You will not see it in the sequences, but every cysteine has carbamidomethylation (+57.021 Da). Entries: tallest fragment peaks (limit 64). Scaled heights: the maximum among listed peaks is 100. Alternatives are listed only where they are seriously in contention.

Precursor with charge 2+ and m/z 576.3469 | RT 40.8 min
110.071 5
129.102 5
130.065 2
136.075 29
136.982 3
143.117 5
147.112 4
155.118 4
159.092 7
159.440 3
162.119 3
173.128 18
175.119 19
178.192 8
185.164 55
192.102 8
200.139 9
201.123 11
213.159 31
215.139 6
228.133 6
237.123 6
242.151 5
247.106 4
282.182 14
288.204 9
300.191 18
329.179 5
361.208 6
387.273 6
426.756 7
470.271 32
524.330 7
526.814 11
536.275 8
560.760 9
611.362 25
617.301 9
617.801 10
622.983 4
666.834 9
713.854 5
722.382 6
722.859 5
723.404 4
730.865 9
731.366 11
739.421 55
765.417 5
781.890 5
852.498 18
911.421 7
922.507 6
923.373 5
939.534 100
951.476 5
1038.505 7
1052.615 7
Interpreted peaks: y1 +R 175.119; y2 +I 288.204; y3 +V 387.273; y4 +H 524.330; y5 +S 611.362; y6 +Q 739.421; y7 +I 852.498; y7(2+) 426.756; y8 +S 939.534; y8(2+) 470.271; y9 +L 1052.615; y9(2+) 526.814; b2 +VL 213.159; b3 +S 300.191; b7 765.417; y6-H2O(2+) 361.208; y8-NH3 922.507; b3-H2O 282.182; a2 185.164; int LS-CO 173.128; int LS 201.123; int IQ 242.151; int SIQ 329.179; immonium H 110.071
Best match: VLSIQSHVIR, secure
Elemental formula: C51H90N16O14
Calculated mass: 1150.6822 Da
Error: -2.6 ppm
Share of listed intensity explained: 67%
Backbone bonds with an ion: 9 of 9
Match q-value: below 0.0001
Organism: Homo sapiens
Precursor neutral mass: 1150.679 Da

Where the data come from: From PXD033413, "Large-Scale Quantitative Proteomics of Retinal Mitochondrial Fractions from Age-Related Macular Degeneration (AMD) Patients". Sample source (organism): Homo sapiens. Experimental condition: material: retinal pigment epithelium, organelle-enriched fraction; clinical group: no AMD (Minnesota Grading System stage 1). The protease used was trypsin. MS/MS acquired on Orbitrap Fusion Lumos.